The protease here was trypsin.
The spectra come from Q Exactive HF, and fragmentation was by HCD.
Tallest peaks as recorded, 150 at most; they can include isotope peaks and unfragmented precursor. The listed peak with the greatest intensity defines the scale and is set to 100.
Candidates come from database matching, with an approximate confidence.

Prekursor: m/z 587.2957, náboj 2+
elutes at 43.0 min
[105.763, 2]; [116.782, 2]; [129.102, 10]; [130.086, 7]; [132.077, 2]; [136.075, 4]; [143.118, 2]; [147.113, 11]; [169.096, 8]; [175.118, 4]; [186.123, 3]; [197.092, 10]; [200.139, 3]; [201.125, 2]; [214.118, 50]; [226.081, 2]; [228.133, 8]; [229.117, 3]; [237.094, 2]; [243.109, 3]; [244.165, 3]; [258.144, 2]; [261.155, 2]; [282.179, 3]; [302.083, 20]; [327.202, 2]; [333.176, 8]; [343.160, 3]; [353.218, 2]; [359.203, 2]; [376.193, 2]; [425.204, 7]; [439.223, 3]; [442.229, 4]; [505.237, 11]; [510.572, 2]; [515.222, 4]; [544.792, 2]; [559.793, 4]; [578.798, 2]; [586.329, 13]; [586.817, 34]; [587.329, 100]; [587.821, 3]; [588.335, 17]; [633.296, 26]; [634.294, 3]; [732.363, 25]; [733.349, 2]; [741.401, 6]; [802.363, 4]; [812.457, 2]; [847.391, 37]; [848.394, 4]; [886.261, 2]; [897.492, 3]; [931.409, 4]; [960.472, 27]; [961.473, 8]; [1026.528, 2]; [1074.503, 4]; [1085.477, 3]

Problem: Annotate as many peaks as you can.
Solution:
  175.118 y1+
  186.123 a2+
  197.092 b2-NH3+
  200.139 NL-CO internal
  201.125 LD-CO internal
  214.118 b2+
  228.133 NL internal
  229.117 LD internal
  327.202 b3+
  343.160 NLD internal
  376.193 y3+
  425.204 b4-NH3+
  442.229 b4+
  505.237 y4+
  633.296 y5+
  634.294 y5+ iso1
  732.363 y6+
  847.391 y7+
  848.394 y7+ iso1
  960.472 y8+
  961.473 y8+ iso1

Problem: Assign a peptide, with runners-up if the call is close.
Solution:
  VNLDVQENSR (secure, 99%)

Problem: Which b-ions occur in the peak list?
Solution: b2, b3 and b4.